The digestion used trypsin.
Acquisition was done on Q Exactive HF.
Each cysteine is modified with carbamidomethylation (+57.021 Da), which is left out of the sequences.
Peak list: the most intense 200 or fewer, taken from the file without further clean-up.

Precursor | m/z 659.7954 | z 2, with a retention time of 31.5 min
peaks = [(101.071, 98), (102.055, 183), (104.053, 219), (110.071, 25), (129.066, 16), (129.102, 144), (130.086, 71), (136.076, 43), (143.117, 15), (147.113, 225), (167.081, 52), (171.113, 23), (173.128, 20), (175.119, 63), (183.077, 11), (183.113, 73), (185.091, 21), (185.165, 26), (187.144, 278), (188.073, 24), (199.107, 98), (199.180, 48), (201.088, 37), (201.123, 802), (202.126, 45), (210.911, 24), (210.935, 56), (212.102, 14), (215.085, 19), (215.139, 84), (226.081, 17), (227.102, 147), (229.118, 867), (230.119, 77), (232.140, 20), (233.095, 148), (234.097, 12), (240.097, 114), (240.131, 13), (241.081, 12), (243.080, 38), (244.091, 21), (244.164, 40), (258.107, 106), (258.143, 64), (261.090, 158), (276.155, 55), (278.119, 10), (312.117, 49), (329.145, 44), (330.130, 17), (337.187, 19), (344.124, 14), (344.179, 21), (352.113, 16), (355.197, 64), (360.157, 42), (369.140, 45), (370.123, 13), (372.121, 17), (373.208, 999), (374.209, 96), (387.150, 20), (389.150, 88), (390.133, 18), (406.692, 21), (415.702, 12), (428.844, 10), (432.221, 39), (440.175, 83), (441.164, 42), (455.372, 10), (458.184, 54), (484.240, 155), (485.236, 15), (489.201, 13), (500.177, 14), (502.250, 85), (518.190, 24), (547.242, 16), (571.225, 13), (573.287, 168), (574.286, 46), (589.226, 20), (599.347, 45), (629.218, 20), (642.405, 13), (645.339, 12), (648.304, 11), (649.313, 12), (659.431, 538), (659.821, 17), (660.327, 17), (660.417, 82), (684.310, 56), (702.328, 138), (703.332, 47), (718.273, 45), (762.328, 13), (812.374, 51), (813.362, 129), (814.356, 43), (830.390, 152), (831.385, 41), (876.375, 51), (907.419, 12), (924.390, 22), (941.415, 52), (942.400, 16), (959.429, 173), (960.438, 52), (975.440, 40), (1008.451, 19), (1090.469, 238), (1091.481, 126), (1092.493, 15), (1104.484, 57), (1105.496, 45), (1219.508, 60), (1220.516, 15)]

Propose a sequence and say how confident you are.
VEMEQEAEPEK
Estimated confidence: confident, 99%

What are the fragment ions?
147.113 y1; 276.155 y2; 373.208 y3; 502.250 y4; 573.287 y5; 702.328 y6; 830.390 y7; 415.702 y7++; 959.429 y8; 1090.469 y9; 1219.508 y10; 229.118 b2; 360.157 b3; 489.201 b4; 129.102 y1-H2O; 130.086 y1-NH3; 258.143 y2-H2O; 355.197 y3-H2O; 484.240 y4-H2O; 812.374 y7-H2O; 813.362 y7-NH3; 406.692 y7-H2O++; 941.415 y8-H2O; 942.400 y8-NH3; 201.123 a2; 183.077 internal EA-H2O; 199.107 internal EP-CO; 201.088 internal EA; 227.102 internal EP; 233.095 internal EM-CO; 240.097 internal EQ-H2O; 243.080 internal EM-H2O; 258.107 internal EQ; 261.090 internal EM; 312.117 internal EAE-H2O; 329.145 internal QEA; 330.130 internal EAE; 369.140 internal EQE-H2O; 372.121 internal EME-H2O; 387.150 internal EQE; 389.150 internal MEQ; 390.133 internal EME; 458.184 internal EQEA; 518.190 internal EMEQ; 101.071 imm(Q); 102.055 imm(E); 104.053 imm(M); 202.126 a2 13C; 230.119 b2 13C; 234.097 internal EM-CO 13C; 374.209 y3 13C; 574.286 y5 13C; 703.332 y6 13C; 960.438 y8 13C; 1091.481 y9 13C; 1092.493 y9 13C2; 1220.516 y10 13C

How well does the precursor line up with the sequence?
The mass error is +0.3 ppm, as the calculated m/z is 659.7952.

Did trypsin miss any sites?
Count: 0.